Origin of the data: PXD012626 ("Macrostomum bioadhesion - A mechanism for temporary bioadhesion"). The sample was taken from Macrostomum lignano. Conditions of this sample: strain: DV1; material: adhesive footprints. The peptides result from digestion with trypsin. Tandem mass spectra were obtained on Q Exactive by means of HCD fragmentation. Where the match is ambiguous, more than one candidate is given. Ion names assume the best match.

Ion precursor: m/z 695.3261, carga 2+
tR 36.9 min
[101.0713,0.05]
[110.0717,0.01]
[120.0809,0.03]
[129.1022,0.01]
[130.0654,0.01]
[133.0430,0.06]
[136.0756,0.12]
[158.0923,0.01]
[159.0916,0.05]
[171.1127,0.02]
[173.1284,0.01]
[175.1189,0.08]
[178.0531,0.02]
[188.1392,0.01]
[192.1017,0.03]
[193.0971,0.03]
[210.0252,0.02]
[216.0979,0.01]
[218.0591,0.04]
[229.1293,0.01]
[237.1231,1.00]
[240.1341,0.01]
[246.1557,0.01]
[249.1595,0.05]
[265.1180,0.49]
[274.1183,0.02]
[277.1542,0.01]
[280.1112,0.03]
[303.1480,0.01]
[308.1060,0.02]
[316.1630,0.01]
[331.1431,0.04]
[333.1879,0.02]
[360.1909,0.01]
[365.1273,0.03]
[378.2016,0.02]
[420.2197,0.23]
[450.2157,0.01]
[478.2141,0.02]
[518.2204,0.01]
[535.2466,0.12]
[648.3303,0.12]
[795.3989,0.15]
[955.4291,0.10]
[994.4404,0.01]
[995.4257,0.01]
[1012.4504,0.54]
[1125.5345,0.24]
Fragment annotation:
- y1 +R, 175.1189
- y2 +A, 246.1557
- y3 +S, 333.1879
- y4 +S, 420.2197
- y5 +D, 535.2466
- y6 +I, 648.3303
- y7 +F, 795.3989
- y8 +C[Carbamidomethyl], 955.4291
- y8^2+, 478.2141
- y9 +G, 1012.4504
- y10 +I, 1125.5345
- b2 +TY, 265.1180
- b3 +I, 378.2016
- y1-NH3, 158.0923
- y2-NH3, 229.1293
- y3-NH3, 316.1630
- y5-NH3, 518.2204
- y9-H2O, 994.4404
- y9-NH3, 995.4257
- b3-H2O, 360.1909
- a2, 237.1231
- internal IG, 171.1127
- internal GC[Carbamidomethyl], 218.0591
- internal YI-CO, 249.1595
- internal YI, 277.1542
- internal C[Carbamidomethyl]F-CO, 280.1112
- internal C[Carbamidomethyl]F, 308.1060
- internal IGC[Carbamidomethyl], 331.1431
- internal GC[Carbamidomethyl]F, 365.1273
- imm. F, 120.0809
- imm. C(cam), 133.0430
- imm. Y, 136.0756
Match: TYIGC[Carbamidomethyl]FIDSSAR (high)
Chemical formula: C60H92N16O20S
Monoisotopic mass: 1388.6395 Da
Mass error: -1.3 ppm
Intensity explained: 92%
Cleavages seen: 10 of 11
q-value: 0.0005
Source protein: WSC domain-containing protein (BOX15_Mlig032065g1, A0A267G580)
Residues: 221-232
Stretches of unproven order: T1-Y2